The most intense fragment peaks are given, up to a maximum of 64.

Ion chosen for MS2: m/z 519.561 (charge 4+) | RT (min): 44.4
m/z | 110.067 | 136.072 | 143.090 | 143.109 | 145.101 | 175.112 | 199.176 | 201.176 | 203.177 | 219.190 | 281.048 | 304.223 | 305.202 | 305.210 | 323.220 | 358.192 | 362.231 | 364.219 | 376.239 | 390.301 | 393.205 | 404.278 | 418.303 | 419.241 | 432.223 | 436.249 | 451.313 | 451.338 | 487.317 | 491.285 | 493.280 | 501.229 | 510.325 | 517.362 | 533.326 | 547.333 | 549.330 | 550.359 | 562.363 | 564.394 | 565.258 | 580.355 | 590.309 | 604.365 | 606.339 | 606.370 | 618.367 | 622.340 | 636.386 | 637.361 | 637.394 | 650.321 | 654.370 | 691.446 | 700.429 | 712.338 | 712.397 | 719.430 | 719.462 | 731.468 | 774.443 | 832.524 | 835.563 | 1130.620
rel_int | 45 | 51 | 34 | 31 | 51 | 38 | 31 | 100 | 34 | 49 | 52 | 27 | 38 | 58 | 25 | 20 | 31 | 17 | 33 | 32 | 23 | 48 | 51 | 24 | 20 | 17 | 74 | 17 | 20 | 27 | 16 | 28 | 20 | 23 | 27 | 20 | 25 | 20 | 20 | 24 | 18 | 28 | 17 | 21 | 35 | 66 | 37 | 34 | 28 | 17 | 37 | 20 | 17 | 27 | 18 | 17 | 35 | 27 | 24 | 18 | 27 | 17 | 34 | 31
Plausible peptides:
1. [iTRAQ8plex]-IMGLLLIQDHGEK[iTRAQ8plex] (0.99)
Elemental formula: C79[13C]14H159N23[15N]2O25S | Explained intensity: 27% | Bond coverage: 10 of 12 | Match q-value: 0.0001 | Order taken from the database: I7-D9
Fragment matches: 451.313: y1, 606.370: b3, 305.210: intact tag, 418.303: b1, 637.394: y3, 622.340: y8 2+, 390.301: a1, 1130.620: y7, 580.355: y2, 719.430: b4, 774.443: y4, 691.446: a4, 549.330: b2, 832.524: b5

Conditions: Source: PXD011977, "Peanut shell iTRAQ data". The sample is from Arachis hypogaea. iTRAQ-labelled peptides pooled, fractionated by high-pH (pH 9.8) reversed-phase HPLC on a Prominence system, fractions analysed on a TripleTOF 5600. Sample details: run type: fraction series; material: shell; extract: high-pH reversed-phase peptide fraction; itraq channels: mixed treatment conditions. Enzyme: trypsin. Spectrometer: TripleTOF 5600.